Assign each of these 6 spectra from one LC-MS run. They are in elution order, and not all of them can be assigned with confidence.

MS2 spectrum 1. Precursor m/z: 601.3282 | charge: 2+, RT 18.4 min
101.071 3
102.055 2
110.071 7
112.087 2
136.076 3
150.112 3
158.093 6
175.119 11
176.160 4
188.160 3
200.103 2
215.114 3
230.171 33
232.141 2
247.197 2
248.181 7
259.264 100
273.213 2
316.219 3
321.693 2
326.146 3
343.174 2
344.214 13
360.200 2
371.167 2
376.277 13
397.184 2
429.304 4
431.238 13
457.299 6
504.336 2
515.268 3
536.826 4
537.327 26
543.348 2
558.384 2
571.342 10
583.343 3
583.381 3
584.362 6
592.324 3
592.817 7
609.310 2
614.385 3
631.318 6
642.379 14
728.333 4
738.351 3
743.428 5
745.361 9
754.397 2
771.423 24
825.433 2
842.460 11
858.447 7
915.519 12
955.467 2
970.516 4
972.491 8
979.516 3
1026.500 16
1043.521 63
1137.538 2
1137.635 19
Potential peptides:
- (+229.16)-NLNAEAQGR | high, 99%
Formula: C46[13C]4H85N16[15N]O17
Precursor mass error: +0.4 ppm
Protein's organism: Bacillus subtilis
Peak assignments:
101.07  immonium Q
102.06  immonium E
112.09  immonium R-NH3
158.09  y1-NH3
175.12  y1
215.11  y2-NH3
230.17  cleaved tag
232.14  y2
316.22  a1
343.17  y3-NH3
344.21  b1
360.20  y3
429.30  a2
431.24  y4
457.30  b2
543.35  a3
571.34  b3
592.32  p-H2O++
592.82  p-NH3++
614.39  a4
631.32  y6
642.38  b4
728.33  y7-NH3
743.43  a5
745.36  y7
754.40  b5-NH3
771.42  b5
825.43  b6-NH3
842.46  b6
858.45  y8
970.52  b7

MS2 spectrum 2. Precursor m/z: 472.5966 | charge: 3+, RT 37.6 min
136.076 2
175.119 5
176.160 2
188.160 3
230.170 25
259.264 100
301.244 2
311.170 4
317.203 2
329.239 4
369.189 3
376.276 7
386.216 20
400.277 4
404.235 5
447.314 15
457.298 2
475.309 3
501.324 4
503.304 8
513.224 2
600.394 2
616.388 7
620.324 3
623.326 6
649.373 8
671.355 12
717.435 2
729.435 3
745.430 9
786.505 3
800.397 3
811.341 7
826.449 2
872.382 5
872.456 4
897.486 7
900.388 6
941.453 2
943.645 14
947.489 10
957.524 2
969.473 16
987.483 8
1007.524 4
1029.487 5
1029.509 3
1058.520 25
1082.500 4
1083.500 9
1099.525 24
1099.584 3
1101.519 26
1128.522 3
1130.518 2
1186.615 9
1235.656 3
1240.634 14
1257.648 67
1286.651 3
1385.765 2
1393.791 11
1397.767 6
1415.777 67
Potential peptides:
- (+229.16)-SSVLESDAK(+229.16) and a sodium ion in place of a proton (+21.982 Da), position not fixed by the fragments | low, 40%
Peak assignments:
230.17  cleaved tag
317.20  b1
376.28  y1
404.24  b2
447.31  y2
475.31  a3
503.30  b3
616.39  b4
649.37  y4
800.40  y5
969.47  b7
1099.58  y8
1415.78  p

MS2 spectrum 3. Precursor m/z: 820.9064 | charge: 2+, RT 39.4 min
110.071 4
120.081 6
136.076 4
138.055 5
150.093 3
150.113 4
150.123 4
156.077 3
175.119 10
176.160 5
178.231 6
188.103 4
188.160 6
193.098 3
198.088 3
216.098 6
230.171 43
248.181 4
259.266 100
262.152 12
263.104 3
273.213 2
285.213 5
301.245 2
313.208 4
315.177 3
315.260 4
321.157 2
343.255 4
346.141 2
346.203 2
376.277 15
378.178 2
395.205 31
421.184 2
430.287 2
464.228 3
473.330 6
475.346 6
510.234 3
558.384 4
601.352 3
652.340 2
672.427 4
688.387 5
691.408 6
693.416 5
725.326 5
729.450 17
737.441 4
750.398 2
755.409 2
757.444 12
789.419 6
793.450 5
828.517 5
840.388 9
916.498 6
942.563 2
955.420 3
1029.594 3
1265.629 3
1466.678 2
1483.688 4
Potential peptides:
- (+229.16)-LSGNSIDTNN(+0.98)GYR | high, 99%
Formula: C65[13C]4H110N19[15N]O26
Precursor mass error: -1.4 ppm
Protein's organism: Bacillus subtilis
Peak assignments:
136.08  immonium Y
175.12  y1
230.17  cleaved tag
315.26  a1
321.16  y2-NH3
343.26  b1
378.18  y3-NH3
395.21  y3
430.29  b2
510.23  y4
601.35  b4
688.39  b5
725.33  y6
916.50  b7

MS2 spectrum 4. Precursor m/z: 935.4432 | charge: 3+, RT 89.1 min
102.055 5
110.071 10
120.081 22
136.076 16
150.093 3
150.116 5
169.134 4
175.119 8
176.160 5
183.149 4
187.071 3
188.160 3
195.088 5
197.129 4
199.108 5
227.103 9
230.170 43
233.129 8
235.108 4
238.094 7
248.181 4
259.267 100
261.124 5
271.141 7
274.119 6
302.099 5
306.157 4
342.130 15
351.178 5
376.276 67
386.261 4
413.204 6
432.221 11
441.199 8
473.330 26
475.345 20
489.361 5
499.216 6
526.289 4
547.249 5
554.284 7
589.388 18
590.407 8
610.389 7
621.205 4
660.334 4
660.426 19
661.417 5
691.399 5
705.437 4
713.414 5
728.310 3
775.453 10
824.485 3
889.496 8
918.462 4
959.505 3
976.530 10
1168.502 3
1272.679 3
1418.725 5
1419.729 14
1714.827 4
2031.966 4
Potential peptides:
- GVNFYM(+15.99)PEDVLVADDFSNDANVK(+229.16) | fairly high, 90%
Formula: C121[13C]4H187N28[15N]O42S
Precursor mass error: -4.8 ppm
Protein's organism: Bacillus subtilis
Peak assignments:
102.06  immonium E
120.08  immonium F
136.08  immonium Y
230.17  cleaved tag
271.14  b3
302.10  internal ADD
342.13  internal PED
376.28  y1
441.20  internal PEDV
475.35  y2
554.28  internal PEDVL
589.39  y3
660.43  y4
728.31  b6
775.45  y5
889.50  y6
959.51  y7-NH3
976.53  y7
1168.50  b10

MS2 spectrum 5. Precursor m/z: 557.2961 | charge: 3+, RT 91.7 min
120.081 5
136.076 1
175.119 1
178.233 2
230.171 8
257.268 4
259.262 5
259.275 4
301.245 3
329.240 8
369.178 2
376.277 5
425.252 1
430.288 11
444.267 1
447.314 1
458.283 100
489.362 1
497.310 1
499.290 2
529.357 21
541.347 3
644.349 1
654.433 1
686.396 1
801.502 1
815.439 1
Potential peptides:
- (+229.16)-LDIDEFETGLMR as its M+2 isotope | very low, 25%
Peak assignments:
120.08  immonium F
175.12  y1
230.17  cleaved tag
430.29  a2
458.28  b2
686.40  b4
815.44  b5

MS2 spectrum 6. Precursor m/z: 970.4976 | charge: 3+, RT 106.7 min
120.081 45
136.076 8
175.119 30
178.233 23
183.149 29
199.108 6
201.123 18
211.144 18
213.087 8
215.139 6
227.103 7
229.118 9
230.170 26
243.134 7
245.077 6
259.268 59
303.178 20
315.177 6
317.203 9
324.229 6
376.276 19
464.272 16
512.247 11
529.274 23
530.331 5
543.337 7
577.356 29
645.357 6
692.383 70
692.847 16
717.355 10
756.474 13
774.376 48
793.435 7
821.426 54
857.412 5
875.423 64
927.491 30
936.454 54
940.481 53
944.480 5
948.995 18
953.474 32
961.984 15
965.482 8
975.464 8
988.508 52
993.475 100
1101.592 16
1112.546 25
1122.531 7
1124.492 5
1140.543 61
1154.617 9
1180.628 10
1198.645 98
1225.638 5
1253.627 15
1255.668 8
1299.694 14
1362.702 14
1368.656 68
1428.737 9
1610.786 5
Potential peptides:
- (+229.16)-SFLDEN(+0.98)GFLDIETPILTGSTPEGAR | high, 99%
Formula: C126[13C]4H202N29[15N]O45
Precursor mass error: +5.7 ppm
Protein's organism: Bacillus subtilis
Peak assignments:
120.08  immonium F
175.12  y1
183.15  internal PI-CO
199.11  internal TP
201.12  internal LD-CO
211.14  internal PI
215.14  internal LT
227.10  internal PE
229.12  internal LD
230.17  cleaved tag
243.13  internal IE
245.08  internal DE
303.18  y3
317.20  b1
324.23  internal PIL
464.27  b2
512.25  y5-NH3
529.27  y5
577.36  b3
692.38  b4
717.36  y7
774.38  y8
793.44  a5
821.43  b5
857.41  y9-H2O
875.42  y9
936.45  b6
965.48  a7
975.46  b7-H2O
988.51  y10
993.48  b7
1101.59  y11
1112.55  a8
1122.53  b8-H2O
1140.54  b8
1180.63  y12-H2O
1198.65  y12
1225.64  a9
1253.63  b9
1299.69  y13
1368.66  b10
1428.74  y14
1610.79  b12

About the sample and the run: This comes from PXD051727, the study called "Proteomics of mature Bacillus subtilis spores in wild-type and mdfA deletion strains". Species of origin: Bacillus subtilis PY79. Digestion protease: trypsin. Note that the instrument was Orbitrap Fusion.